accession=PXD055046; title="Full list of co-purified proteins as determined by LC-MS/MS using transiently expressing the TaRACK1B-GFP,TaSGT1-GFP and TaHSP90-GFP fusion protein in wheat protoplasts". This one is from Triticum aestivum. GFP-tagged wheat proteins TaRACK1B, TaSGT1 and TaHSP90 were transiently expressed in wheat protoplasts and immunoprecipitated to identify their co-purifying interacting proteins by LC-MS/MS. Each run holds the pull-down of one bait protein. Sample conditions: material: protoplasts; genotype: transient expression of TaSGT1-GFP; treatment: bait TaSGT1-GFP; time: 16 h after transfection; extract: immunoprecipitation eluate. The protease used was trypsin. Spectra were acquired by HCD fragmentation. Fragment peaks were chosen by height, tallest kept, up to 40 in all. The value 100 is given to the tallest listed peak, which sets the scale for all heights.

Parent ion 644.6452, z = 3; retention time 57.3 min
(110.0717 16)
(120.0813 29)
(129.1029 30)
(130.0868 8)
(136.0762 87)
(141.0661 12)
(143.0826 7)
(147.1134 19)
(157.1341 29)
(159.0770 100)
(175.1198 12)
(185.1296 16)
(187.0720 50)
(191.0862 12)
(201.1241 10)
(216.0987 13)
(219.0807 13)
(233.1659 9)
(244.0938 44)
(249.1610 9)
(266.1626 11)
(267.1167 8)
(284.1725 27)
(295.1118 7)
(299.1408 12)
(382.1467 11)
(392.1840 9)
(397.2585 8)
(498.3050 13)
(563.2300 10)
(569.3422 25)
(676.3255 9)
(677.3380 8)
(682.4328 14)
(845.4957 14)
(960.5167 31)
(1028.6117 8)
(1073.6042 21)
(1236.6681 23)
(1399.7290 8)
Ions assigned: 147.11 (y1 +K) | 284.17 (y2 +H) | 397.26 (y3 +L) | 498.31 (y4 +T) | 569.34 (y5 +A) | 682.43 (y6 +I) | 845.50 (y7 +Y) | 960.52 (y8 +D) | 1073.60 (y9 +I) | 1236.67 (y10 +Y) | 1399.73 (y11 +Y) | 187.07 (b2 +DA) | 244.09 (b3 +G) | 129.10 (y1-H2O) | 130.09 (y1-NH3) | 266.16 (y2-H2O) | 159.08 (a2) | 216.10 (a3) | 157.13 (int. IA-CO) | 185.13 (int. IA) | 191.09 (int. SM-CO) | 219.08 (int. SM) | 267.12 (int. MY-CO) | 295.11 (int. MY) | 382.15 (int. SMY) | 392.18 (int. YID) | 110.07 (imm(H)) | 136.08 (imm(Y))
Matches:
* DAGASMYYIDYIATLHK	99%
Modified residues: none; Molecular formula: C88H130N20O27S; Calculated monoisotopic mass: 1930.9135 Da; Error: +0.1 ppm; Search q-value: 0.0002